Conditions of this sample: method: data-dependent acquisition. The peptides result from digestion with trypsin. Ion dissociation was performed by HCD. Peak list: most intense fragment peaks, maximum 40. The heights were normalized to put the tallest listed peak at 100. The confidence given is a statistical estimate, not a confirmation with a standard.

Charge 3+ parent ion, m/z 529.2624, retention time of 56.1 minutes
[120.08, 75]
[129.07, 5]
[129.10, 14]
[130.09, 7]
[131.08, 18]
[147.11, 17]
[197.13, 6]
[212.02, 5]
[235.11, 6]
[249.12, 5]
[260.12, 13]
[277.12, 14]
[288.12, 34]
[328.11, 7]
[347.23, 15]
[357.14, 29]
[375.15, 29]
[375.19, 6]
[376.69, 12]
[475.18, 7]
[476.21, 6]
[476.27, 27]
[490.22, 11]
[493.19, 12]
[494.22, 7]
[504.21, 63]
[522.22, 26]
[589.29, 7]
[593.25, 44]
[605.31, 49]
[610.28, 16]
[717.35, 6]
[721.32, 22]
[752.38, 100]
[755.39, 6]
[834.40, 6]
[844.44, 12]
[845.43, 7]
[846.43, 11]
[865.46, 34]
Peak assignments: 147.11 = y1 | 347.23 = y3 | 476.27 = y4 | 605.31 = y5 | 752.38 = y6 | 376.69 = y6++ | 865.46 = y7 | 288.12 = b2 | 375.15 = b3 | 522.22 = b4 | 593.25 = b5 | 721.32 = b6 | 834.40 = b7 | 129.10 = y1-H2O | 130.09 = y1-NH3 | 357.14 = b3-H2O | 504.21 = b4-H2O | 131.08 = a1 | 260.12 = a2 | 494.22 = a4 | 235.11 = internal-SF | 249.12 = internal-FE-CO | 277.12 = internal-FE | 493.19 = internal-FEES | 120.08 = imm F
Sequence: (cam)-TESFAQLFEESLK
Assignment confidence: medium
Other possibilities: none
Precursor neutral mass: 1584.765 Da